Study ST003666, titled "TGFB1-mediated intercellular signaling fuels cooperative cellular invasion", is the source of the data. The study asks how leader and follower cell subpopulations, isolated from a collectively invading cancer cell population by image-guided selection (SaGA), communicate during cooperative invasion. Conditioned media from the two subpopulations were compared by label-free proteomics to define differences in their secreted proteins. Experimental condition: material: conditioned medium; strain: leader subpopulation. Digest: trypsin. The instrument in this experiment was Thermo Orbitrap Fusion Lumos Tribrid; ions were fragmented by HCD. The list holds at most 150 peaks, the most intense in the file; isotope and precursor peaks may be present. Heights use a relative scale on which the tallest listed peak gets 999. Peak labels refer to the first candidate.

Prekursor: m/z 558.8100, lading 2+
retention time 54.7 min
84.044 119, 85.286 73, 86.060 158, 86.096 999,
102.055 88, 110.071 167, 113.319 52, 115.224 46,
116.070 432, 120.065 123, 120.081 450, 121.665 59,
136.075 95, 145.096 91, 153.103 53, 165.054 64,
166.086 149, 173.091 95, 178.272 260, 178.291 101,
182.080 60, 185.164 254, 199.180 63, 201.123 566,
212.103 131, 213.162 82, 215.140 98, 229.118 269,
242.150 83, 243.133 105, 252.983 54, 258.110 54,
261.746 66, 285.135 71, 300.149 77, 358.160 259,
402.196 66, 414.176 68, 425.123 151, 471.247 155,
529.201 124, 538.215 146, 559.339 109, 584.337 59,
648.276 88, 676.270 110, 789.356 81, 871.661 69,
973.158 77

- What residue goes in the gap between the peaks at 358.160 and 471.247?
  The residue matching the gap of 113.087 is leucine or isoleucine (L/I), residue mass 113.084.

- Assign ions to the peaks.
  120.065 = y1 +T, 229.118 = b2 +DL, 358.160 = b3 +E, 471.247 = b4 +L, 102.055 = y1-H2O, 173.091 = y2-H2O, 402.196 = y4-H2O, 201.123 = a2, 84.044 = E-H2O immonium, 86.096 = L/I immonium

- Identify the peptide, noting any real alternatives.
  #1 DLELLIQTAT [99%]

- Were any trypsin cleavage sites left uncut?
  The peptide contains none.

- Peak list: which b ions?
  b2, b3 and b4.

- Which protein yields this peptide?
  Nucleobindin-1 (NUCB1, Q02818), residues 153 to 162.